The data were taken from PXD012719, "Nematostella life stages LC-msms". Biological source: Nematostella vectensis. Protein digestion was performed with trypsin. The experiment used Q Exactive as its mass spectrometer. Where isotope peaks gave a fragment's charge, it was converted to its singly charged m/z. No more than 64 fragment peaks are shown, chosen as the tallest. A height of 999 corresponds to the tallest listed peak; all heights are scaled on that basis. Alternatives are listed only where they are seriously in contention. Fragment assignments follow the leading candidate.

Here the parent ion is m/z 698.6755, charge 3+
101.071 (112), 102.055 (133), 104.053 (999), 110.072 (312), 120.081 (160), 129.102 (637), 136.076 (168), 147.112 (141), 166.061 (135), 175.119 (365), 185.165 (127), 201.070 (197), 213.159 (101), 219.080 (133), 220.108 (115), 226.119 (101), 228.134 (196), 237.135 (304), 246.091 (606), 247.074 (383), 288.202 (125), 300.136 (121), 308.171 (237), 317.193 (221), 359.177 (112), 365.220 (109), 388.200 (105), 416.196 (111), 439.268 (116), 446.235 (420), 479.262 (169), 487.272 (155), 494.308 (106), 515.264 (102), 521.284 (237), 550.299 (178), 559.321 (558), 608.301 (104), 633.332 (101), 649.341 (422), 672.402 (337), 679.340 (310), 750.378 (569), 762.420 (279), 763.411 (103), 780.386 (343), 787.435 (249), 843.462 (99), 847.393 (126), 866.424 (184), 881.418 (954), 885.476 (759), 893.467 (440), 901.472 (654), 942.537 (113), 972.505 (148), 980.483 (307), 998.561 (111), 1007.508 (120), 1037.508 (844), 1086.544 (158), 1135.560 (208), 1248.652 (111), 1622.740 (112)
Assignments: {"imm. Q": 101.071, "imm. E": 102.055, "imm. M": 104.053, "imm. F": 120.081, "y1": 175.119, "a2": 219.080, "b2": 247.074, "y4": 521.284, "y5": 649.341, "y6": 762.420, "y14-NH3(2+)": 866.424, "y7": 893.467, "y9": 1135.560, "y10": 1248.652}
Peptide call: MDVQDEKINQMIQFAQR, confident, 99%
Molecular formula: C88H144N26O29S2
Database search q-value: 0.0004
Protein match: Spectrin beta chain (NEMVEDRAFT_v1g165235, A7S1C0)
Species: Nematostella vectensis